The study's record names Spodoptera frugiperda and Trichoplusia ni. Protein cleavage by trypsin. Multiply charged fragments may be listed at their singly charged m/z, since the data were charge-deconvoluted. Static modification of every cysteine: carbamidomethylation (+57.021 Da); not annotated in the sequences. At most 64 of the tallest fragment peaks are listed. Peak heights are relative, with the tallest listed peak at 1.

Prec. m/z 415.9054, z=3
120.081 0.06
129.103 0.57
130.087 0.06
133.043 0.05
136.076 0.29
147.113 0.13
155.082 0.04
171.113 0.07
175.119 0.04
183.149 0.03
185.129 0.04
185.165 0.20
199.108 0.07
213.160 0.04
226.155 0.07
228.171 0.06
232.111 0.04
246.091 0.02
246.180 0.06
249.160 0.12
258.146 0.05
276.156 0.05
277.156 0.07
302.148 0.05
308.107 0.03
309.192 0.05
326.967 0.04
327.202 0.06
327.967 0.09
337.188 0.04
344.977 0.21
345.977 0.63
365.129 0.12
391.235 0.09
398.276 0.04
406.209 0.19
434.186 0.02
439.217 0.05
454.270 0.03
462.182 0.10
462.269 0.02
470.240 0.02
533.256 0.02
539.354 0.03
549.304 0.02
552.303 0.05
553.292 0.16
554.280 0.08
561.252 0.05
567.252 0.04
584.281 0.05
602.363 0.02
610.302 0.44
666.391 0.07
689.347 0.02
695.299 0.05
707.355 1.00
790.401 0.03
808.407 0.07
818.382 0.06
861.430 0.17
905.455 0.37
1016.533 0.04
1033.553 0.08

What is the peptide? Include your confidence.
  LVKPTPGFCVK, confident

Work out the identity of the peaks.
120.081 immonium F, 129.103 y(1)-H2O, 130.087 y(1)-NH3, 133.043 immonium C(cam), 147.113 y(1), 185.165 a(2), 213.160 b(2), 228.171 y(2)-H2O, 246.180 y(2), 302.148 int PGF, 309.192 int KPT-H2O, 327.202 int KPT, 365.129 int GFC, 406.209 y(3), 462.182 int PGFC, 539.354 b(5), 561.252 int PGFCV, 610.302 y(5), 707.355 y(6), 790.401 y(7)-H2O, 808.407 y(7), 905.455 y(8), 1016.533 y(9)-NH3, 1033.553 y(9)

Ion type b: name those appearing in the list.
b2 and b5.

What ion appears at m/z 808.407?
m/z 808.407 = y(7); the last 7 residues (TPGFCVK), charge 1+.